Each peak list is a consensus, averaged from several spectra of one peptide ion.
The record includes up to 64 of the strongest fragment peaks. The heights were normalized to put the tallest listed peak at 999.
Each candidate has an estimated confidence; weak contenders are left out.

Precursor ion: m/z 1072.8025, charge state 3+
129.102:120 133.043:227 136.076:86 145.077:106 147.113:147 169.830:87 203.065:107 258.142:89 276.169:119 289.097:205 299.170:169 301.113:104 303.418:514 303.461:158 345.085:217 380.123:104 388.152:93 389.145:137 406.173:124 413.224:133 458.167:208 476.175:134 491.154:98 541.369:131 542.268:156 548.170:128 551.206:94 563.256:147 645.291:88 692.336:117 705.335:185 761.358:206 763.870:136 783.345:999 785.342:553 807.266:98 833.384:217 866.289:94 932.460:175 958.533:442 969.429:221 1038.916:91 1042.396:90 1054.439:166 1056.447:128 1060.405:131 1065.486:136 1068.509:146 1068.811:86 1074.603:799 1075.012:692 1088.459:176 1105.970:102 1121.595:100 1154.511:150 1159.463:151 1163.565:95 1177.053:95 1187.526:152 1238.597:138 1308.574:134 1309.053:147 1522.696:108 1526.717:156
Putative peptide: QNYSLTWN[Deamidated]GGWDN[Deamidated]GVTTSN[Deamidated]WVQYEHTR (0.85)
Matched intensity: 16%
Ions assigned: y2 at 276.169, y3 at 413.224, y4 at 542.268, y5 at 705.335, y6 at 833.384, y7 at 932.460, y12 at 1522.696, b3 at 406.173, b9 at 1065.486, b11 at 1308.574, b3-17 at 389.145, b4-17 at 476.175, Y immonium at 136.076

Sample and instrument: Derived from Escherichia coli. Peptide fragmentation: HCD.